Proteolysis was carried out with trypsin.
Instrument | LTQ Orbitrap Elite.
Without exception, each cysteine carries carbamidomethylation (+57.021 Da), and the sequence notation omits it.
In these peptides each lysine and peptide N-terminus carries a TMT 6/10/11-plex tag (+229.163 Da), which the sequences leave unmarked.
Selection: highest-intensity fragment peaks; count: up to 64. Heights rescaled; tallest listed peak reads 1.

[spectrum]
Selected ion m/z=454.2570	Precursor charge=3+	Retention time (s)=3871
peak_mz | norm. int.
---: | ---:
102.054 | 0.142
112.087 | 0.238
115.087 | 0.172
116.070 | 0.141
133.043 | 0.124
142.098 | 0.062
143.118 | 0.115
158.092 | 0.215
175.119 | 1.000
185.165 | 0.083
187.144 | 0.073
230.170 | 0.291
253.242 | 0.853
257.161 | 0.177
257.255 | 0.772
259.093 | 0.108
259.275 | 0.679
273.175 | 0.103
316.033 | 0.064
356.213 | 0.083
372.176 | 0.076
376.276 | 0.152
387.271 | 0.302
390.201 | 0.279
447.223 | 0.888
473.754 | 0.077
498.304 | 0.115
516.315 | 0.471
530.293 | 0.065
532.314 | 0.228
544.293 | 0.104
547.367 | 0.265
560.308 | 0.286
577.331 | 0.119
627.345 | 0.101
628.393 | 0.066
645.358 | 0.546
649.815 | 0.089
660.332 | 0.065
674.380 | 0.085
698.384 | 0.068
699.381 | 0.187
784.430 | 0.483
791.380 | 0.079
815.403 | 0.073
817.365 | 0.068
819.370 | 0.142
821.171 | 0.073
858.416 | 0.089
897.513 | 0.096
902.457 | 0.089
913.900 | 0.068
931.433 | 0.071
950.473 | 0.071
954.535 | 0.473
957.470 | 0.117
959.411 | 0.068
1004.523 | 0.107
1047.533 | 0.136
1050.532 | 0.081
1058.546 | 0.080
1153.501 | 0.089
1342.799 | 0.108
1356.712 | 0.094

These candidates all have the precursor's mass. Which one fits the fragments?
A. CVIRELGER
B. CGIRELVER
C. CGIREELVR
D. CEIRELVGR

Choice C (CGIREELVR). Matched b and y ions per candidate: 2 for A, 6 for B, 8 for C and 2 for D.

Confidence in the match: 99%
Fragment annotation:
175.12 y1
447.22 b2
645.36 y5
784.43 y6-NH3
954.54 y8-NH3
516.32 y4
387.27 y3
230.17 intact tag
560.31 b3
390.20 b1
112.09 immonium R-NH3
532.31 a3
158.09 y1-NH3
699.38 b4-NH3
257.16 y2-NH3
102.05 immonium E
133.04 immonium C(cam)
957.47 b6-NH3
498.30 y4-H2O
259.09 int. EE
544.29 b7^2
627.35 y5-H2O
897.51 y7-NH3
372.18 int. EEL